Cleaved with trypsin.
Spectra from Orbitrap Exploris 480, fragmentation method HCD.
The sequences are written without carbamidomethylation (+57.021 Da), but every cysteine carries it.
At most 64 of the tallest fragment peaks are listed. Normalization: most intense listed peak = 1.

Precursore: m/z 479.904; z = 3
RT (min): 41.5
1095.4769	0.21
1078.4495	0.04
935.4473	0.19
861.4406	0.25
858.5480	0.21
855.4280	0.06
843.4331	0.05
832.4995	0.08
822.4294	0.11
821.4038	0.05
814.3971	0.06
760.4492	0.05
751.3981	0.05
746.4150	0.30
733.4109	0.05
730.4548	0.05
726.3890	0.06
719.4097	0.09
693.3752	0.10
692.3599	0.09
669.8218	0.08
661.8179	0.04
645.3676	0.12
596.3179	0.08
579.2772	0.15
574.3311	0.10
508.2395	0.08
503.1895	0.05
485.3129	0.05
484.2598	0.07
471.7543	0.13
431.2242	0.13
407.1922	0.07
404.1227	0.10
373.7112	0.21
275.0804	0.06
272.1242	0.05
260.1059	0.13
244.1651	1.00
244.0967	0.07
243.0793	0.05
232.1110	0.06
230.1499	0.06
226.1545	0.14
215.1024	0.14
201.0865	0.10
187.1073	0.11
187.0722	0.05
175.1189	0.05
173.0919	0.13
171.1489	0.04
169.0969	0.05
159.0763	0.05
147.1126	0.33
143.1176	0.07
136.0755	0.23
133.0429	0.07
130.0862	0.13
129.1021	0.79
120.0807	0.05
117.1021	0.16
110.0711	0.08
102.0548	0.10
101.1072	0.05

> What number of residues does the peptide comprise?
The peptide is 12 residues long.

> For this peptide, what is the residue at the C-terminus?
That is lysine (K).

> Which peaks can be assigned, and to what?
K immonium	101.11
E immonium	102.05
y1-H2O+	129.10
y1-NH3+	130.09
C(cam) immonium	133.04
Y immonium	136.08
y1+	147.11
y2-H2O+	226.15
a2+	232.11
y2+	244.17
b2+	260.11
CNE internal	404.12
KYD internal	407.19
b4+	503.19
TKYD internal	508.24
y11++	669.82
y6+	751.40
y7+	822.43

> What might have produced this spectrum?
VCNEIATKYDPK
Confidence: secure

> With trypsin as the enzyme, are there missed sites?
1, namely after K8.

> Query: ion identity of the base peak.
The signal at m/z 244.1651 corresponds to y2+, namely the last 2 residues (PK), charge 1+.